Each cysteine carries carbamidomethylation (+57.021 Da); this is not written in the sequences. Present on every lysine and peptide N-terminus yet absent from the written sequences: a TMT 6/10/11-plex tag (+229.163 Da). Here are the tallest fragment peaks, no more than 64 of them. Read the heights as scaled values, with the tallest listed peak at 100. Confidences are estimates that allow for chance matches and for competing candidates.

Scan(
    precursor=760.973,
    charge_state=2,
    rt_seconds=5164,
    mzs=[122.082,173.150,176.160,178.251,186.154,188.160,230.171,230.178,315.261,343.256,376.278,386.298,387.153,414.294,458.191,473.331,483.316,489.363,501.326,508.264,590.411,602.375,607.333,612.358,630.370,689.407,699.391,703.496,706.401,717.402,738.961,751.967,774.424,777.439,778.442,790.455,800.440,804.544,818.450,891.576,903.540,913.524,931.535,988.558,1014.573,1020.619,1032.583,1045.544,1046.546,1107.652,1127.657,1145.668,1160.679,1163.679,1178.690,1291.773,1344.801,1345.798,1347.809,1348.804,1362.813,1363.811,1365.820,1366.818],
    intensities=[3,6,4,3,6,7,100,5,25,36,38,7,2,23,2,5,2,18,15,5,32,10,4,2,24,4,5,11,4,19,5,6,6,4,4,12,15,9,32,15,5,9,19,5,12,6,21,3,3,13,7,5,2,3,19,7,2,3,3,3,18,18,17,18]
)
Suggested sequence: LASESTITLK
Confidence in the match: very high, 99%
PTMs: only the fixed ones | Elemental formula: C62[13C]8H123N13[15N]2O21 | Explained intensity: 77% | Backbone bonds with an ion: 9 of 9 | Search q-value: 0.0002 | Source protein: Transcriptional regulator, LysR family (Dhaf_4911, B8G0G9) | Position in protein: 178-187 | Organism: Desulfitobacterium hafniense | Order not fixed by the main ion series: none
Assignments: intact tag at 230.171, a1 at 315.261, b1 at 343.256, y1 at 376.278, a2 at 386.298, b2 at 414.294, a3 at 473.331, b3-H2O at 483.316, y2 at 489.363, b3 at 501.326, y3 at 590.411, a4 at 602.375, b4-H2O at 612.358, b4 at 630.370, a5 at 689.407, b5-H2O at 699.391, y4 at 703.496, b5 at 717.402, prec-H2O^2+ at 751.967, a6 at 790.455, b6-H2O at 800.440, y5 at 804.544, b6 at 818.450, y6 at 891.576, a7 at 903.540, b7-H2O at 913.524, b7 at 931.535, b8-H2O at 1014.573, y7 at 1020.619, b8 at 1032.583, y8 at 1107.652, b9-H2O at 1127.657, b9 at 1145.668, y9-H2O at 1160.679, y9 at 1178.690

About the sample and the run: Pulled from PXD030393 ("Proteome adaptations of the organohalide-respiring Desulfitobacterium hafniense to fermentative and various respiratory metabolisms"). The biological source of the sample is Desulfitobacterium hafniense DCB-2. The sample: strain: DCB-2; material: cells; extract: OFF-Gel peptide fraction; fraction: 07. Proteolytic enzyme: trypsin. Instrument and fragmentation method: Orbitrap Fusion Lumos, HCD.